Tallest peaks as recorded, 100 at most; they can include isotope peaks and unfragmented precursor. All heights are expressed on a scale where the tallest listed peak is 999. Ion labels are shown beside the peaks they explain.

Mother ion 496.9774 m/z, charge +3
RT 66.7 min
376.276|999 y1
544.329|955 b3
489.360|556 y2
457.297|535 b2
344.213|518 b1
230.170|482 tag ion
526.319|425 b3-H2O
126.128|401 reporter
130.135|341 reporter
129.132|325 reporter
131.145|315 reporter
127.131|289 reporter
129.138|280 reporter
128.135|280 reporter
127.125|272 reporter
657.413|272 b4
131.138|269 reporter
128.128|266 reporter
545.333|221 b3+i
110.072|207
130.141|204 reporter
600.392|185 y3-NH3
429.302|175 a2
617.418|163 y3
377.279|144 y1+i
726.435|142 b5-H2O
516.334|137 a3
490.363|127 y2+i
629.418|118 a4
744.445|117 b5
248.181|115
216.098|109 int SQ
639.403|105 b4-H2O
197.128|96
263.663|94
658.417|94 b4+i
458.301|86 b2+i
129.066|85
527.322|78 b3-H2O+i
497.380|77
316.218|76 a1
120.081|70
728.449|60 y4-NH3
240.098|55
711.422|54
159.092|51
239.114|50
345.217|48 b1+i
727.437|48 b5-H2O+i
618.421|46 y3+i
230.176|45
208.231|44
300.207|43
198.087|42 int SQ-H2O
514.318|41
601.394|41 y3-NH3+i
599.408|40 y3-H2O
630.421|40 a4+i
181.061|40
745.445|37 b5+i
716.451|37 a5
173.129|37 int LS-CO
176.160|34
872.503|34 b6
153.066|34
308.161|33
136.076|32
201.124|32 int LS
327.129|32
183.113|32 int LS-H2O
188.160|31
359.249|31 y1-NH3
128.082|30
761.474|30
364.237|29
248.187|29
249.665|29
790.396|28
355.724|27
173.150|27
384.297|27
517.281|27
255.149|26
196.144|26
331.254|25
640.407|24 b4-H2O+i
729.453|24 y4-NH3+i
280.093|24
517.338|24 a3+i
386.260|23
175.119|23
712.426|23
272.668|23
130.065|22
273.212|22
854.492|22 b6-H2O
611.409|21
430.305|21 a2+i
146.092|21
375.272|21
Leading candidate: [+229.1629]-NLSLSQQLK[+229.1629] (0.99)
PTMs: a TMT 6/10/11-plex tag on the N-terminus and a TMT 6/10/11-plex tag on K9
Chemical formula: C60[13C]8H119N15[15N]2O19
Mass error: +1.8 ppm
Bonds covered: 8 of 8
Organism: Homo sapiens

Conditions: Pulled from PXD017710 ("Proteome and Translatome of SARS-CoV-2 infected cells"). The biological material was derived from Homo sapiens. Experimental condition: run type: fraction series; material: cells; fraction: 6. Digestion was done with trypsin. Fragmentation: HCD; instrument: Q Exactive HF.